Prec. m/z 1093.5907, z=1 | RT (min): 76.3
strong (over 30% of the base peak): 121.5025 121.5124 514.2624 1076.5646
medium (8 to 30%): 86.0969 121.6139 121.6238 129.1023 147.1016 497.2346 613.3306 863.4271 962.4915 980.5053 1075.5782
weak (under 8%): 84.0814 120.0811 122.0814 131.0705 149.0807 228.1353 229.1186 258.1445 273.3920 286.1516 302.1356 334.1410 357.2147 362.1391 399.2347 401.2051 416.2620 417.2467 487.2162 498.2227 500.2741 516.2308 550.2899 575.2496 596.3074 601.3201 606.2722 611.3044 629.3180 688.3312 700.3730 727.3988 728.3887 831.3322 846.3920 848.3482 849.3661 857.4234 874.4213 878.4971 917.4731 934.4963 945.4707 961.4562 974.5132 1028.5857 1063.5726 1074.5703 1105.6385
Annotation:
mz,ion
286.1516,b2
399.2347,b3
514.2624,b4
613.3306,b5
863.4271,b7
962.4915,b8
497.2346,b4-NH3
596.3074,b5-NH3
846.3920,b7-NH3
945.4707,b8-NH3
934.4963,a8
1075.5782,precursor-H2O
1076.5646,precursor-NH3
229.1186,int(LD)
302.1356,int(DVS)
86.0969,Imm-L/I
Suggested sequence: RELDVSYVL, very high, 99%
Mods: none
Chemical formula: C49H80N12O16
Theoretical neutral mass: 1092.5815 Da
Matched intensity: 47%
Bonds covered: 6 of 8
Protein: Dolichyl-diphosphooligosaccharide--protein glycosyltransferase subunit STT3A (STT3A, P46977)
Precursor neutral mass: 1092.583 Da

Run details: Sample origin: Homo sapiens. Recorded for this sample: strain: HMy2.C1R transfected with HLA-B*40:02; material: B lymphoblastoid cells; extract: HLA class I-bound peptides (W6/32 immunoaffinity, acid elution). Which protease was used? None; the peptides were measured undigested. The spectra come from Q Exactive, and fragmentation was by HCD.